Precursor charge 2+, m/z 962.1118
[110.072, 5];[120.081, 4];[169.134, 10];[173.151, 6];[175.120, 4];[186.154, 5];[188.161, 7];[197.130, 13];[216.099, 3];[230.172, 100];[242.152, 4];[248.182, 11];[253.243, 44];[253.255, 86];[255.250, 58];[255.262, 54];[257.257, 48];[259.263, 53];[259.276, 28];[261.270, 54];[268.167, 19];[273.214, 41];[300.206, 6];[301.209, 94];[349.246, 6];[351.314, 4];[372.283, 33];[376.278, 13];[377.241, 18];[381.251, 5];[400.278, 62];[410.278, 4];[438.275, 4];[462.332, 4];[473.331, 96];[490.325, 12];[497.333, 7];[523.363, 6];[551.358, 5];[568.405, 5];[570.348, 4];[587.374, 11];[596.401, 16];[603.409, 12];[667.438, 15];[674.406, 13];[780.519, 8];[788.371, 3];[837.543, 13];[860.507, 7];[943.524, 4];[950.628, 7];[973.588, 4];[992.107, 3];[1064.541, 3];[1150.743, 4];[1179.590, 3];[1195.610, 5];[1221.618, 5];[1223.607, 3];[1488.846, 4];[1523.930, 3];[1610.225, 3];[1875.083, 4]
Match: [+229.1629]-AVPVALGLISVSNPK[+229.1629] - very strong
Modifications: a TMT 6/10/11-plex tag on the N-terminus and a TMT 6/10/11-plex tag on K15 | Calculated mass: 1922.1970 Da | Precursor mass error: +6.2 ppm | Explained intensity: 49% | Backbone bonds with an ion: 14 of 14 | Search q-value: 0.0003 | Protein: 26S proteasome non-ATPase regulatory subunit 2 (MGAL_10B074769, A0A8B6HPY9) | Protein positions: 682-696 | Precursor neutral mass: 1922.209 Da | Residues the ladder does not order: none
Peaks accounted for:
mz,ion
376.28,y1
473.33,y2
587.37,y3
674.41,y4
860.51,y6
973.59,y7
1523.93,y13
301.21,b1
400.28,b2
497.33,b3
596.40,b4
667.44,b5
780.52,b6
837.54,b7
950.63,b8
1150.74,b10
570.35,y3-NH3
273.21,a1
372.28,a2
568.41,a4
242.15,int ALG
268.17,int PVA
381.25,int PVAL
438.28,int PVALG
551.36,int PVALGL
230.17,intact tag

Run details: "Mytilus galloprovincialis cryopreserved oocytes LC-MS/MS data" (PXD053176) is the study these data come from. The specimen is from Mytilus galloprovincialis. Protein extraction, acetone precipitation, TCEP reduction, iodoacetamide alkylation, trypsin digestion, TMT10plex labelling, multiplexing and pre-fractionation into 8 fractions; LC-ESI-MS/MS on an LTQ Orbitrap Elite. Experimental condition: material: oocytes; multiplexed conditions: seawater control, DMSO 1.5 M, ethylene glycol 1.5 M, each cryoprotectant with flash freezing or monitored slow freezing; fraction: 8. Protein cleavage by trypsin. Measurements were performed with LTQ Orbitrap Elite as the instrument.